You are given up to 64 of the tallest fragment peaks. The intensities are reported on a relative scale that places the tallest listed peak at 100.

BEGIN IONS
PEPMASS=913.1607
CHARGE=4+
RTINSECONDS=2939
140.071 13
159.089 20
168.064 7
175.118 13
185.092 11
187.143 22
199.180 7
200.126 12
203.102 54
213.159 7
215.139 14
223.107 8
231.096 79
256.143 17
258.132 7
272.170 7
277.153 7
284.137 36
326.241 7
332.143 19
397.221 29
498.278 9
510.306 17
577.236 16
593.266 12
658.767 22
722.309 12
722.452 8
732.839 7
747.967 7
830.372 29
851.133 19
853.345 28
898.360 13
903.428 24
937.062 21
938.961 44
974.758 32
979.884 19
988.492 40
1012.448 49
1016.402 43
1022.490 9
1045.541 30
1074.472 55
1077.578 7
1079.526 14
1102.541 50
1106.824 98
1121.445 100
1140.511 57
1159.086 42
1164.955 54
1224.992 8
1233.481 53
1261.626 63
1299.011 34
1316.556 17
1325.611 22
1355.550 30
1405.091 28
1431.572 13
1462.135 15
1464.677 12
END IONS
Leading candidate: TETPWLIVLMHSPWYNSYDYHYMEGETMR
Conf.: secure
Mods: none; Error: -0.4 ppm; Share of listed intensity explained: 69%; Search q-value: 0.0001; Observed mass: 3648.614 Da; Residues the ladder does not order: T1-E2, P13-W14, N16-Y18, G25-M28
Annotated peaks: 175.118: y1+, 593.266: y5+, 722.309: y6+, 853.345: y7+, 1016.402: y8+, 577.236: y9++, 658.767: y10++, 1431.572: y11+, 898.360: y14++, 979.884: y15++, 1121.445: y17++, 747.967: y17+++, 1164.955: y18++, 1233.481: y19++, 1299.011: y20++, 1355.550: y21++, 1405.091: y22++, 937.062: y22+++, 974.758: y23+++, 1012.448: y24+++, 1074.472: y25+++, 1106.824: y26+++, 830.372: y26++++, 1140.511: y27+++, 231.096: b2+, 332.143: b3+, 1464.677: b23++, 1224.992: y19-NH3++, 203.102: a2+, 185.092: internal SP, 213.159: internal IV, 256.143: internal PW-CO, 284.137: internal PW, 326.241: internal LIV, 397.221: internal PWL, 510.306: internal PWLI, 722.452: internal PWLIVL, 159.089: W immonium

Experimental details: The sample comes from Arabidopsis thaliana. Proteolysis: trypsin. For these measurements the instrument was Q Exactive.